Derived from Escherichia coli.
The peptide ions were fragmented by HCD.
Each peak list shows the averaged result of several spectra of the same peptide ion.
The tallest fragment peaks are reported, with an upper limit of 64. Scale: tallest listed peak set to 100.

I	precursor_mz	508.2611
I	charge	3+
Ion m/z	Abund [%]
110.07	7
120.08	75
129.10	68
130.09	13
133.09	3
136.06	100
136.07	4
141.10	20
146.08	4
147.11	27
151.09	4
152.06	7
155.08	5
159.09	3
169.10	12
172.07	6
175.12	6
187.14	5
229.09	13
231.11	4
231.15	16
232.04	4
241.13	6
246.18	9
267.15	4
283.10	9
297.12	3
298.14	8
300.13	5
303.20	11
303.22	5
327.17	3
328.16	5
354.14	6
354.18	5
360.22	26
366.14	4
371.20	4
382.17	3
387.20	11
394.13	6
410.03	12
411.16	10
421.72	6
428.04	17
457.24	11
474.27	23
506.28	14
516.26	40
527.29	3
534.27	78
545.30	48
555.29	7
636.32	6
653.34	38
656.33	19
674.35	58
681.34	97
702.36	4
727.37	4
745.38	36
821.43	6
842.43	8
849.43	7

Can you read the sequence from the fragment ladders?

Precursor neutral mass is 1521.761 Da (m/z 508.2611, charge state 3+).

y series, C-terminal end first, starting from the mass of water plus a proton (19.018):
y1 147.11: +128.09 = K
y2 246.18: +99.07 = V
y3 303.20: +57.02 = G
y4 360.22: +57.02 = G
y5 474.27: +114.05 = N
y6 545.30: +71.03 = A
y7 674.35: +129.05 = E
y8 745.38: +71.03 = A
y9 842.43: +97.05 = P
From: last y ion; to: whole peptide (MH+); difference: 680.34 = a gap of unknown composition

From the N-terminus, the b series, with one proton (1.007) as its origin:
b(n) 387.20: +386.19 = a gap of unknown composition
b(n) 534.27: +147.07 = F
b(n) 681.34: +147.07 = F
b(n) 849.43: +168.09 = possibly A + P

These singly charged ions give only part of the sequence: [386.19]FFPAEANGGVK.

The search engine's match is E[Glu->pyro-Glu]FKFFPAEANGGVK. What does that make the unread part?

- E[Glu->pyro-Glu]FK: calculated 386.195, observed 386.19
Peptide mass: 1521.762 Da (calculated).

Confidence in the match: 99%
Peak assignments:
| m/z | ion |
|---|---|
| 681.34 | b5+ |
| 534.27 | b4+ |
| 120.08 | immonium F |
| 129.10 | y1-H2O+ |
| 674.35 | y7+ |
| 545.30 | y6+ |
| 516.26 | b4-H2O+ |
| 653.34 | a5+ |
| 745.38 | y8+ |
| 147.11 | y1+ |
| 360.22 | y4+ |
| 474.27 | y5+ |
| 141.10 | internal-PA-CO |
| 656.33 | y7-H2O+ |
| 506.28 | a4+ |
| 130.09 | y1-NH3+ |
| 229.09 | internal-NGG |
| 169.10 | internal-PA |
| 457.24 | y5-NH3+ |
| 387.20 | b3+ |
| 303.20 | y3+ |
| 246.18 | y2+ |
| 298.14 | internal-PAE |
| 842.43 | y9+ |
| 849.43 | b7+ |
| 421.72 | y9++ |
| 172.07 | internal-NG |
| 821.43 | a7+ |
| 300.13 | internal-ANGG |
| 328.16 | internal-NGGV |
| 231.11 | a2+ |
| 727.37 | y8-H2O+ |